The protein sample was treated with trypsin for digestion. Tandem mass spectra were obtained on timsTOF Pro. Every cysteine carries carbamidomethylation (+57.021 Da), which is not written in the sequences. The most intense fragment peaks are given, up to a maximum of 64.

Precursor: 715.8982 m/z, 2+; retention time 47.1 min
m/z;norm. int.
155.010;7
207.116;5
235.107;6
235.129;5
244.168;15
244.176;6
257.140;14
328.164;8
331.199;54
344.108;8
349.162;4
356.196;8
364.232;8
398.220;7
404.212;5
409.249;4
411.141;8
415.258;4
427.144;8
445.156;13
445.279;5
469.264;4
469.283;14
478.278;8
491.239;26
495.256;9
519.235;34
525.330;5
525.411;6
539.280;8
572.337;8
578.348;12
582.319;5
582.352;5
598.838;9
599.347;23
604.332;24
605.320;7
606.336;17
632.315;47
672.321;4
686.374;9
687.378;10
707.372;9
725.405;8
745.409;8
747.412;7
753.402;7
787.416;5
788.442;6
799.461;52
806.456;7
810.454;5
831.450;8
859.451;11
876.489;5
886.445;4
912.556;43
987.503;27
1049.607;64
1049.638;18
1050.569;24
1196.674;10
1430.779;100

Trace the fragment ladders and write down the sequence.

The precursor ion (m/z 715.8982, charge 2+) has a neutral mass of 1429.782 Da.

y ladder as read from the C-terminus, with water plus a proton (19.018) as the base:
y2 244.168: +225.150 = a gap (could be K + P, in either order)
y3 331.199: +87.031 = S
y5 572.337: +241.138 = a gap (could be L/I + Q, in either order)
y6 686.374: +114.037 = N
y7 799.461: +113.087 = L/I
y8 912.556: +113.095 = L/I
y9 1049.607: +137.051 = H
y10 1196.674: +147.067 = F
From the final y ion to the full peptide (MH+): 234.12 = a gap (could be A + Y, or F + S, or H + P, in either order)

The b ions, taken from the N-terminus, build up from a proton (1.007):
b2 235.107: +234.100 = a gap (could be A + Y, or F + S, or H + P, in either order)
b4 519.235: +284.128 = a gap (could be F + H, in either order)
b5 632.315: +113.080 = L/I
b6 745.409: +113.094 = L/I
b7 859.451: +114.042 = N
b8 987.503: +128.052 = Q

The complement of y 331.199 lies 113.09 from b 987.503: L/I

That gives [234.100 Da]FHLLNQLS[225.150 Da]; these steps do not settle the rest. L stands for leucine or isoleucine, which have the same mass.

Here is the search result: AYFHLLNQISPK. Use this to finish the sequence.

234.100 Da is AY, whose residues add up to 234.100.
225.150 Da is PK, whose residues add up to 225.148.
Whole peptide: calculated 1429.772 Da, measured 1429.782.

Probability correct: 99%
Interpreted peaks: a2 = 207.12; b2 = 235.11; y2 = 244.17; y3 = 331.20; HLL internal = 364.23; FHL internal = 398.22; HLLN internal = 478.28; a4 = 491.24; b4 = 519.24; y5 = 572.34; y10^2 = 598.84; b5 = 632.32; y6 = 686.37; precursor-NH3^2 = 707.37; b6 = 745.41; y7 = 799.46; a7 = 831.45; b7 = 859.45; y8 = 912.56; b8 = 987.50; y9 = 1049.61; y10 = 1196.67; precursor = 1430.78